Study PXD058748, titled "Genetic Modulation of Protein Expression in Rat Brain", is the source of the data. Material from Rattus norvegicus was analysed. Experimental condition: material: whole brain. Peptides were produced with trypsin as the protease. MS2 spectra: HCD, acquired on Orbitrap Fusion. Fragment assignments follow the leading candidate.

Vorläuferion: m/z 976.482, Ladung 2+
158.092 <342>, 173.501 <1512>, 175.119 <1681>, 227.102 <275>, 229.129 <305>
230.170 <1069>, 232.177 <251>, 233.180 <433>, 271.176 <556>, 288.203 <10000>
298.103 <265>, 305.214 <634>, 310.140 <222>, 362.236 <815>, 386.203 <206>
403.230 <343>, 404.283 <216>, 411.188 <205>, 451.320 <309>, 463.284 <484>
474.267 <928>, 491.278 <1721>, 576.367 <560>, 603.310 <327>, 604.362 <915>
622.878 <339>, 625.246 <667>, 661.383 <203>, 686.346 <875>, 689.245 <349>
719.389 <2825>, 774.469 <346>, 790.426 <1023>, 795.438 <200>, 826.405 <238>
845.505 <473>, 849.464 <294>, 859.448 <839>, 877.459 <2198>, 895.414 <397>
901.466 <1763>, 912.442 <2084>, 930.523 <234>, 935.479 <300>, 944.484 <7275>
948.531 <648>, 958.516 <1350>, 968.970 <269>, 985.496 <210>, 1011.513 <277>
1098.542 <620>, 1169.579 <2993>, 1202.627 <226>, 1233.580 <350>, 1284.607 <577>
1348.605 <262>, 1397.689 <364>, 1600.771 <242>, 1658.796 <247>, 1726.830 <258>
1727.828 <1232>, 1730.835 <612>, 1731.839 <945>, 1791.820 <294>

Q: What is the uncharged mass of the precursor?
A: Using (m/z − 1.00728) × 2, the mass is 1950.949 Da.

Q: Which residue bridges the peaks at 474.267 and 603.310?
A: The distance between the peaks is 129.043, which fits the residue mass of glutamate (E), 129.043.

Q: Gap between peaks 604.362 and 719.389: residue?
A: The interval measures 115.027 and matches aspartate (D), residue mass 115.027.

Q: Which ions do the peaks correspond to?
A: {"y1 +R": 175.119, "y2 +L": 288.203, "y3 +D": 403.230, "y4 +A": 474.267, "y5 +E": 603.310, "y11": 1233.580, "y12 +D": 1348.605, "b1 +[TMTpro]-G": 362.236, "b2 +E": 491.278, "b3 +I": 604.362, "b4 +D": 719.389, "b5 +A": 790.426, "b6 +S": 877.459, "b9 +VPE": 1202.627, "y1-NH3": 158.092, "y2-NH3": 271.176, "y3-NH3": 386.203, "y6-CH4SO": 686.346, "y8-CH4SO": 912.442, "y9-CH4SO": 1011.513, "y10-CH4SO": 1098.542, "y11-CH4SO": 1169.579, "y12-CH4SO": 1284.607, "y13-CH4SO": 1397.689, "b6-H2O": 859.448, "b7-H2O": 958.516, "b13-CH4SO": 1600.771, "a2": 463.284, "a3": 576.367, "a6": 849.464, "p-CH4SO^2+": 944.484, "int. PE": 227.102, "int. PEM[Oxidation]EAD": 689.245, "cleaved tag": 305.214}

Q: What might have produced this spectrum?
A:
#1 [TMTpro]-GEIDASVPEM[Oxidation]EADLR (prob. 99%)

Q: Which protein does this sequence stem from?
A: AHNAK nucleoprotein (Ahnak, A0ABK0LFP9), residues 1939 to 1953.

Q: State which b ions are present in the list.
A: b1, b2, b3, b4, b5, b6 and b9.

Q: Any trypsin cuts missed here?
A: It has none.